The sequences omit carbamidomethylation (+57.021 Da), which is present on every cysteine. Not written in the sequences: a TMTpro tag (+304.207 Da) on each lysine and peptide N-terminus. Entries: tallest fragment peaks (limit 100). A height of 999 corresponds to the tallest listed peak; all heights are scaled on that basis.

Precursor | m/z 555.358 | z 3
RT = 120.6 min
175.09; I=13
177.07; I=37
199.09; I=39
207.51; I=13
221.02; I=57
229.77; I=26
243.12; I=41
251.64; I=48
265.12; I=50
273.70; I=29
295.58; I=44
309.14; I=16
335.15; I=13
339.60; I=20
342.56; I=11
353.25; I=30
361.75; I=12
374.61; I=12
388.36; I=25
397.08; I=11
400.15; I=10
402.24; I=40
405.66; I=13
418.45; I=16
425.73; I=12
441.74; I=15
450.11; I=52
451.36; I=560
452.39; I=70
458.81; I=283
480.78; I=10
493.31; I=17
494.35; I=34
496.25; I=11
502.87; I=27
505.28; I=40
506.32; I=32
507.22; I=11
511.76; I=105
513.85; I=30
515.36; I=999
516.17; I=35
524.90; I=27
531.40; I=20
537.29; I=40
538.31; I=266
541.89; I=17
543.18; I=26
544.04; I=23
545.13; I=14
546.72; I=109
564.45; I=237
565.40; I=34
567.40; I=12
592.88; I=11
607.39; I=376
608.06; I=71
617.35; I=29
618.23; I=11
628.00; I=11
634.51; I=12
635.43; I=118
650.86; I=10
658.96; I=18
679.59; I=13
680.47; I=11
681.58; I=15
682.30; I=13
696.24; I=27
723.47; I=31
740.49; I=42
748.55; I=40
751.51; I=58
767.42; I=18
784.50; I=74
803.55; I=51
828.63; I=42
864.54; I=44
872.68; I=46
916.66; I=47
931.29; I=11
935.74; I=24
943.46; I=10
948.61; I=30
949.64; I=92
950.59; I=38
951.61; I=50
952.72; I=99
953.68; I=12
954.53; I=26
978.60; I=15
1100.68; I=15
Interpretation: LQQELLALK - 85%; else LQQELLAIK - 15%
Mass alone cannot separate the I and L versions.
Formula: C64[13C]14H136N14[15N]4O20
Calculated monoisotopic mass: 1663.0529 Da
Share of listed intensity explained: 52%
Backbone bonds with an ion: 5 of 8
Observed mass: 1663.052 Da
Assignments (first sequence): y1+ +K (451.36) | y2+ +L (564.45) | y3+ +A (635.43) | y4+ +L (748.55) | b4+ (803.55) | b5+ +L (916.66) | b5++ (458.81) | b6++ +L (515.36) | b8++ +AL (607.39) | y1+ iso1 (452.39) | y2+ iso1 (565.40)

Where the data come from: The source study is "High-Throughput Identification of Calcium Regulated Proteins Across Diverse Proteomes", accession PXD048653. Sample from Homo sapiens. Experimental condition: strain: HEK293T; material: cell lysate, soluble fraction after heating; treatment: thermal gradient 42-62 °C (PISA); fraction: 2. Protein cleavage by trypsin. MS2 spectra: CID, acquired on Orbitrap Eclipse. Fragment m/z values are accurate only to about 0.5.